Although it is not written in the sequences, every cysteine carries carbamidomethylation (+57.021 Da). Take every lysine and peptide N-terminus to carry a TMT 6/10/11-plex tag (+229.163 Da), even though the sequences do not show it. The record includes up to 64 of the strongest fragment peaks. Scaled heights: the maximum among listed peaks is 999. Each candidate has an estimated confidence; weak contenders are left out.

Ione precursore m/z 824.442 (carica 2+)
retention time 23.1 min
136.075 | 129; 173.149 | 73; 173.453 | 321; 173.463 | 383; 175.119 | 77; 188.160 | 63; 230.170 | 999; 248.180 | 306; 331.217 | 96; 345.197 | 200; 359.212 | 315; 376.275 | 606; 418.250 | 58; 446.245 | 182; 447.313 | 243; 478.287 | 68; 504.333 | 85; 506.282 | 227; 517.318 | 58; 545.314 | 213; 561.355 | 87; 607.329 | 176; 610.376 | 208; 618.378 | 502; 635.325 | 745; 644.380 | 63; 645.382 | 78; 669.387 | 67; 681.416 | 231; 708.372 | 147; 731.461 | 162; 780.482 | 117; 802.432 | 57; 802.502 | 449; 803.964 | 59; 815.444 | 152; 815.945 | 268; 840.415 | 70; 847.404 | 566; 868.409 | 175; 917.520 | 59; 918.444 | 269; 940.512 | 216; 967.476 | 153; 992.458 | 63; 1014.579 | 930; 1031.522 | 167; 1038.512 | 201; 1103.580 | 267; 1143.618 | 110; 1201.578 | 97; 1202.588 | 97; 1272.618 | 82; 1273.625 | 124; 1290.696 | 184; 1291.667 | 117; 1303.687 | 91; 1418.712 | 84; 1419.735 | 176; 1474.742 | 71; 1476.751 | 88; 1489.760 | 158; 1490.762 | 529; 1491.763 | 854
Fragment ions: 230.170 cleaved tag | 376.275 y1 | 815.945 precursor-H2O^2 13C | 1103.580 y7 | 447.313 y2 | 681.416 y4 | 940.512 y6 | 545.314 b3 | 610.376 y3 | 1038.512 b7 | 345.197 b1 | 446.245 b2 | 868.409 b5 | 967.476 b6 | 815.444 precursor-H2O^2 | 708.372 b4 | 136.075 imm. Y | 1273.625 b9 13C | 780.482 y5 | 1202.588 b8 13C | 1201.578 b8 | 1303.687 y9 | 1272.618 b9 | 840.415 a5 | 418.250 a2 | 517.318 a3
What it could be:
1. DTVYCVAYAK - 99%
Calculated monoisotopic mass: 1646.8744 Da; From protein: Intraflagellar transport protein 122 homolog (IFT122, Q9HBG6); Residues: 54-63; Protein's organism: Homo sapiens; Precursor neutral mass: 1646.869 Da

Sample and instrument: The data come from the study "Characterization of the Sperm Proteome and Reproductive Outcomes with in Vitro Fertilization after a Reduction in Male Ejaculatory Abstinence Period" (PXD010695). Sample species: Homo sapiens. Recorded for this sample: material: sperm from semen; clinical group: normal. Digestion: trypsin. Note that the data were acquired on Orbitrap Fusion with HCD fragmentation.